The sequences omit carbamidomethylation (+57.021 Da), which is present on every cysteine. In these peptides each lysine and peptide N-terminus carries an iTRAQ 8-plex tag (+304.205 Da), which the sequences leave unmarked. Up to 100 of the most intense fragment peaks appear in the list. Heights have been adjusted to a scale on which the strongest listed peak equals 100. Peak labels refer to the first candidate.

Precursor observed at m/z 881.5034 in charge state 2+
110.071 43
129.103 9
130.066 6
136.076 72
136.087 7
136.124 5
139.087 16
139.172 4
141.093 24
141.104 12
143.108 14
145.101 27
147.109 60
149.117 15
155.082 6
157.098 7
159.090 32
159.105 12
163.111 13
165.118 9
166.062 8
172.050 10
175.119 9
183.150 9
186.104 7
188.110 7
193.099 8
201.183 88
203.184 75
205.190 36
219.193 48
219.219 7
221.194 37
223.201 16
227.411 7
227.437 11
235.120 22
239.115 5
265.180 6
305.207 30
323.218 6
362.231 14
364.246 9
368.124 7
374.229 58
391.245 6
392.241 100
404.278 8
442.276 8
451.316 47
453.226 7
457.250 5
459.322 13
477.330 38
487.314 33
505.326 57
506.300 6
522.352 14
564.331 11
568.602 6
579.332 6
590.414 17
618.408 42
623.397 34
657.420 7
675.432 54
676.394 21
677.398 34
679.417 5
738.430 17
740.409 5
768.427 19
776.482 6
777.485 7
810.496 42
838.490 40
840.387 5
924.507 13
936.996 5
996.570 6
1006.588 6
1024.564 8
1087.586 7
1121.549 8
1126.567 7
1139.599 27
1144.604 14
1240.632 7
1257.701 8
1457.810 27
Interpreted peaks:
136.076: imm(Y)
159.090: imm(W)
364.246: a1
392.241: b1
451.316: y1
477.330: a2
487.314: b2-H2O
505.326: b2
522.352: y2
590.414: a3
618.408: b3
623.397: y3
657.420: b4-H2O
675.432: b4
738.430: y4
810.496: a5
838.490: b5
924.507: y5
1024.564: b6
1087.586: y6
1126.567: y7-H2O
1139.599: b7
1144.604: y7
1240.632: b8
1257.701: y8
What it could be:
  SLLGYWDTAK (99%)
Modifications: only the fixed ones | Formula: C68[13C]14H128N18[15N]2O22 | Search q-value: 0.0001 | Neutral mass: 1760.992 Da | Order not fixed by the main ion series: none

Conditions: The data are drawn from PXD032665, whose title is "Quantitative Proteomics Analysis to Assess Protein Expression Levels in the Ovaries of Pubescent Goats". The sample derives from Capra hircus. Recorded for this sample: strain: Anhui white goat; material: ovary; itraq mix: prepubertal and pubertal ovaries. Digest: trypsin. Analysis was carried out on Q Exactive HF.